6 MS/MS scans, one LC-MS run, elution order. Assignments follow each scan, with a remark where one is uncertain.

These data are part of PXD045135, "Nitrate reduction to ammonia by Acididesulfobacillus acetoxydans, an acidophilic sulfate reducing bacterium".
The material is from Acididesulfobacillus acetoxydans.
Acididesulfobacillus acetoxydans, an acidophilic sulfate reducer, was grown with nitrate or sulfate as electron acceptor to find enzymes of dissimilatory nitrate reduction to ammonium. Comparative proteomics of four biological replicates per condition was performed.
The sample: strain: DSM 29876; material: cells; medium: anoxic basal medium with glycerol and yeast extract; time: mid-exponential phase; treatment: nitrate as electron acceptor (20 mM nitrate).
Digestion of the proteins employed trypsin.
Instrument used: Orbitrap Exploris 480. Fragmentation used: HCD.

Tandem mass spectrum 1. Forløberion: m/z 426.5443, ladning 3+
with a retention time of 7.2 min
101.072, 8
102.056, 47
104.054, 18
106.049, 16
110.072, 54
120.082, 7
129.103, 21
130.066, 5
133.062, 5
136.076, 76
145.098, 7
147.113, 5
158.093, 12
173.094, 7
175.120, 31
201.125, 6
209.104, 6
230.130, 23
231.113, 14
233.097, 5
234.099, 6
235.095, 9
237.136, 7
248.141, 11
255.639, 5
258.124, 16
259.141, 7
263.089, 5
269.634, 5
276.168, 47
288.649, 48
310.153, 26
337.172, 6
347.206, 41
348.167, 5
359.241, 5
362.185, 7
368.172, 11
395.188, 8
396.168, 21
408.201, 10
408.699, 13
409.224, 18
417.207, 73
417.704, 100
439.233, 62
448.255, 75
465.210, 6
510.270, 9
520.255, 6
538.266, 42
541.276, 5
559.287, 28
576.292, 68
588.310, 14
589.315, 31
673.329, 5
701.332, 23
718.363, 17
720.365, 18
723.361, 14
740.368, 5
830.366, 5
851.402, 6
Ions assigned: y1 +R at 175.120 | y2 +T at 276.168 | y3 +A at 347.206 | y4 +T at 448.255 | y6 +YE at 740.368 | b2 +TA at 173.094 | b3 +H at 310.153 | b4 +V at 409.224 | b5 +E at 538.266 | b5 2+ at 269.634 | b6 +Y at 701.332 | b7 +E at 830.366 | y1-NH3 at 158.093 | y2-NH3 at 259.141 | y5-H2O at 559.287 | y7-H2O at 851.402 | b5-H2O at 520.255 | a2 at 145.098 | a5 at 510.270 | imm(E) at 102.056 | imm(H) at 110.072 | imm(Y) at 136.076
Potential peptides:
1) TAHVEYETATR	secure
Monoisotopic mass: 1276.6048 Da; Error: +4.9 ppm; Intensity explained: 44%; Backbone bonds with an ion: 9 of 10

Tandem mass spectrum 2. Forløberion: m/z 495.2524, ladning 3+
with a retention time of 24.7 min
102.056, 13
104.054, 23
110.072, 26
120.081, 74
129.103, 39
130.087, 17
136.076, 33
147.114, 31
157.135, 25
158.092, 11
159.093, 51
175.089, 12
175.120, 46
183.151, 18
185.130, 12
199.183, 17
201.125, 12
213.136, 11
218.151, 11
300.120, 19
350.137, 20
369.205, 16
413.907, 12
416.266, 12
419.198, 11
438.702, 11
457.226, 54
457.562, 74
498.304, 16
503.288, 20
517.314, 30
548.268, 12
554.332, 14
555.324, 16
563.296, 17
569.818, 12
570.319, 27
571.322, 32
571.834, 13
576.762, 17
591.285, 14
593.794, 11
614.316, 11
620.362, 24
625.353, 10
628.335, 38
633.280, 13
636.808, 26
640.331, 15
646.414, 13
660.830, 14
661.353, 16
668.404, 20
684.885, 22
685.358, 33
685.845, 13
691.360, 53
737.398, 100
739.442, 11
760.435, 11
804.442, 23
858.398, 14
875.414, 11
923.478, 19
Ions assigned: y1 +K at 147.114 | y2 +A at 218.151 | y5 +GEV at 503.288 | y7 +PH at 737.398 | y7 2+ at 369.205 | y8 +W at 923.478 | y11 2+ +SDF at 636.808 | y12 3+ +P at 457.226 | y1-H2O at 129.103 | y1-NH3 at 130.087 | y2-NH3 at 201.125 | a2 at 183.151 | internal-PSD at 300.120 | internal-SDF at 350.137 | imm(E) at 102.056 | imm(H) at 110.072 | imm(F) at 120.081 | imm(W) at 159.093 | y12 3+ M+1 at 457.562
Potential peptides:
1) LPSDFWPHGEVAK at M+1	secure
Monoisotopic mass: 1481.7303 Da; Intensity explained: 43%; Backbone bonds with an ion: 7 of 12

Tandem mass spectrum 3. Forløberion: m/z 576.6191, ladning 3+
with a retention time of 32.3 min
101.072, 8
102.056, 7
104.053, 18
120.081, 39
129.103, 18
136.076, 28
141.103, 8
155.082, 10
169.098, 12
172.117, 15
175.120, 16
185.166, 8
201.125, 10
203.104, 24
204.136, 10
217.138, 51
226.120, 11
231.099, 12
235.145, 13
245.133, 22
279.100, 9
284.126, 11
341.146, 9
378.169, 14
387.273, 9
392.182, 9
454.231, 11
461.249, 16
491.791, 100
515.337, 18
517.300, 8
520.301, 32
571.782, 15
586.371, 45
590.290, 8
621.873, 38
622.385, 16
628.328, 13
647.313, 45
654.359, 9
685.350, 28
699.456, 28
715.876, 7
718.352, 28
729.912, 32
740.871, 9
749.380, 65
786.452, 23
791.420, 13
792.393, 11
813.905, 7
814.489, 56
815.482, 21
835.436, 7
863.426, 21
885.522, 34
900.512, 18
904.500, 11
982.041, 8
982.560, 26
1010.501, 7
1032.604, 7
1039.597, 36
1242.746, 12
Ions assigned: nothing assigned
Potential peptides: unassigned

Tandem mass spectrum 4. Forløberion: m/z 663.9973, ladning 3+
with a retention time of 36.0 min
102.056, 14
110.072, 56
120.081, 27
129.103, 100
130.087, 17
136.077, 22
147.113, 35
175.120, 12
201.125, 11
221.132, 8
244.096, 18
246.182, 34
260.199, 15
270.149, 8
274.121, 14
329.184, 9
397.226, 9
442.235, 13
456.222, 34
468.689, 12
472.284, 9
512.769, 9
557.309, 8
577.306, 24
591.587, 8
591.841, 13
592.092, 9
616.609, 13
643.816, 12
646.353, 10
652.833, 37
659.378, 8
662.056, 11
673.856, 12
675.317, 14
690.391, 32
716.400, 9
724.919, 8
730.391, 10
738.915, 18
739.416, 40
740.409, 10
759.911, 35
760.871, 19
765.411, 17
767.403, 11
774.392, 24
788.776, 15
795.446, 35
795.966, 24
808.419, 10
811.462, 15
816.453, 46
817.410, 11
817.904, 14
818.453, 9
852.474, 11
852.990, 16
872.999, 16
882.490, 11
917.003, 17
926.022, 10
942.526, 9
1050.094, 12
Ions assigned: y1 +K at 147.113 | y2 +L at 260.199 | y4 +PD at 472.284 | y11 2+ at 652.833 | y13 2+ +TD at 760.871 | y14 2+ +I at 817.410 | b3 +AGD at 244.096 | y1-H2O at 129.103 | y1-NH3 at 130.087 | y11-H2O 2+ at 643.816 | y14-H2O 2+ at 808.419 | imm(E) at 102.056
Potential peptides:
1) AGDIITDPDIEILNPDLK and a calcium ion in place of two protons (+37.947 Da), position not fixed by the fragments	uncertain

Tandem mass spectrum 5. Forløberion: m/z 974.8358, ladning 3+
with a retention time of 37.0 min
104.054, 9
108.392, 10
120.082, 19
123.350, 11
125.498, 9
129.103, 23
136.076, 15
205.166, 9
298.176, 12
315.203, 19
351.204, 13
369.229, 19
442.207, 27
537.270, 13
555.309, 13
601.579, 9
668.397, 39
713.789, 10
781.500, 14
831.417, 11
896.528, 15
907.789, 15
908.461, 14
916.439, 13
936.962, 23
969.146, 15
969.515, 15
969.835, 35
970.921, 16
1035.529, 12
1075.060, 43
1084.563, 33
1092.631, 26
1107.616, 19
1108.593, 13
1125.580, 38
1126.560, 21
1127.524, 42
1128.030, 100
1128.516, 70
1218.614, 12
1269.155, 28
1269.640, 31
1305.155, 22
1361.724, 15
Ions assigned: y6 at 668.397 | y10 at 1107.616 | b21 2+ at 1127.524 | y1-H2O at 129.103 | imm(F) at 120.082 | b21 2+ M+1 at 1128.030
Potential peptides:
1) LAEIHGAENVFDFSLGNPNVEPPVEVK at M+1	outside chance
2) LAEIHGAEN(+0.98)VFDFSLGNPNVEPPVEVK	outside chance
Either deamidation, or the instrument picked a heavier isotope.

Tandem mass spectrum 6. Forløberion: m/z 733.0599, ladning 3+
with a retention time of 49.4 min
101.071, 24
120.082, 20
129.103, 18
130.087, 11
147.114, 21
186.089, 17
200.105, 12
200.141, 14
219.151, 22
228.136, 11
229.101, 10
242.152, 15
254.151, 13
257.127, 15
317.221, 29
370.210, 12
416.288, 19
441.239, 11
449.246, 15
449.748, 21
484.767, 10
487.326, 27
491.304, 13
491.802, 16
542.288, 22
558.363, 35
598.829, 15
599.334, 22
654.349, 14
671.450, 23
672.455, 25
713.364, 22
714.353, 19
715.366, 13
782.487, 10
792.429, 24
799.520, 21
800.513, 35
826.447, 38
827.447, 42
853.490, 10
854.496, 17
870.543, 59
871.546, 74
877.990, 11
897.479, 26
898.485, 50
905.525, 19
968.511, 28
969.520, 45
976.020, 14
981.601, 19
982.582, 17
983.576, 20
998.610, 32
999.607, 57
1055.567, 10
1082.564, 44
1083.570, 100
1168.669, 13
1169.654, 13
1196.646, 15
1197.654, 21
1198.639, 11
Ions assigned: y1 +K at 147.114 | y7 at 792.429 | y8 +I at 905.525 | y15 2+ at 826.447 | y18 2+ +PMA at 976.020 | y1-H2O at 129.103 | y1-NH3 at 130.087 | a2 at 219.151 | imm(Q) at 101.071 | imm(F) at 120.082
Potential peptides:
1) VFPMAVQFN(+0.98)ASVIGLTMDKK	outside chance
2) VFPMAVQ(+0.98)FNASVIGLTMDKK	outside chance
Too few site-determining ions to place the modification firmly.